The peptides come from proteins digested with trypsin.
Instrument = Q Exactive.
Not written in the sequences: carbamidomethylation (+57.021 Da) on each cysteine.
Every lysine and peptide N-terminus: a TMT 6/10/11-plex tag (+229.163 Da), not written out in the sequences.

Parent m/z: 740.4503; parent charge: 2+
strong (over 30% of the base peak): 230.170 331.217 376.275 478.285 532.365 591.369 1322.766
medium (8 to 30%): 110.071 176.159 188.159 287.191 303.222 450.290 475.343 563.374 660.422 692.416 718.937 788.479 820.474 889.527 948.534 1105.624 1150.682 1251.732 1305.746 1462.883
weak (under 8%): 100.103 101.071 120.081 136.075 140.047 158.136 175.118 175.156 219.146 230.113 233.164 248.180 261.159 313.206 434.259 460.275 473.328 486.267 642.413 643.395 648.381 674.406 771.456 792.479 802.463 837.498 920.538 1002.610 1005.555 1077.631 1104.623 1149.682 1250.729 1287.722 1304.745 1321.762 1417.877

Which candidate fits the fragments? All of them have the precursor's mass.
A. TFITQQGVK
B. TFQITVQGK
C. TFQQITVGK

TFITQQGVK, option A. Matches among the b and y ions: 16 for A, 8 for B and 8 for C.

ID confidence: confident, 99%
Peak assignments: whole tag (230.170), y1 (376.275), b2 (478.285), b1 (331.217), y3 (532.365), b3 (591.369), y6 (889.527), y4 (660.422), a1 (303.222), b4 (692.416), b5 (820.474), a2 (450.290), a3 (563.374), y2 (475.343), b6 (948.534), y5 (788.479), b7 (1005.555), y5-NH3 (771.456), y4-NH3 (643.395), y8 (1149.682), y7 (1002.610), b2-H2O (460.275), b8 (1104.623), a5 (792.479), a6 (920.538), internal TQ (230.113), internal FI-CO (233.164), immonium Q (101.071), y4-H2O (642.413), b4-H2O (674.406), b5-H2O (802.463), immonium F (120.081), internal FI (261.159)